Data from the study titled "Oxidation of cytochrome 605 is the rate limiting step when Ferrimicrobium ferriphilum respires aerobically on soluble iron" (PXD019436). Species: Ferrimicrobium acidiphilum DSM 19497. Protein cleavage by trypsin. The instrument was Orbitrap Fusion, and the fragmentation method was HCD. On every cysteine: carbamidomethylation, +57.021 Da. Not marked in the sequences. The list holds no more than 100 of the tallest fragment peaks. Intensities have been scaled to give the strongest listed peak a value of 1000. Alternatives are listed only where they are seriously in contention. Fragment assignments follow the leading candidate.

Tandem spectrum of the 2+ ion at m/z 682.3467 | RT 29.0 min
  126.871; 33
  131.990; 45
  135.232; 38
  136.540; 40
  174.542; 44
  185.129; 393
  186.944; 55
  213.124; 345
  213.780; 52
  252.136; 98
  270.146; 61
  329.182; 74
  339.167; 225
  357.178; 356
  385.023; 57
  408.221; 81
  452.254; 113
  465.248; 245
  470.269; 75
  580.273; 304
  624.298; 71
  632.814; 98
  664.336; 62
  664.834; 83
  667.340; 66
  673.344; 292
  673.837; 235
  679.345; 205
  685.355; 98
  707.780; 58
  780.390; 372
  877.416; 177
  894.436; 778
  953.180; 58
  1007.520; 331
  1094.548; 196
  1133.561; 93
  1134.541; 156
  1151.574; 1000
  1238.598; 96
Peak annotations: y3 408.22; y4 465.25; y5 580.27; y6 679.35; y7 780.39; y8 894.44; y9 1007.52; y10 1094.55; y11 1151.57; y12 1238.60; b2 213.12; b3 270.15; b4 357.18; b5 470.27; b7 685.36; y8-17 877.42; y11-18 1133.56; y11-17 1134.54; b3-18 252.14; b4-18 339.17; b5-18 452.25; b7-18 667.34; a2 185.13; a4 329.18; p-18^2 673.34; p-17^2 673.84
Candidate: (+26)-VSGSLNTVDGNFK
Match confidence: fairly high
PTMs: an acetaldehyde adduct on the N-terminus
Monoisotopic mass: 1362.6779 Da
Error: +0.7 ppm
From protein: Leucine-specific-binding protein (livK, A0A0D8FQH3)
Precursor neutral mass: 1362.679 Da
Stretches of unproven order: N11-K13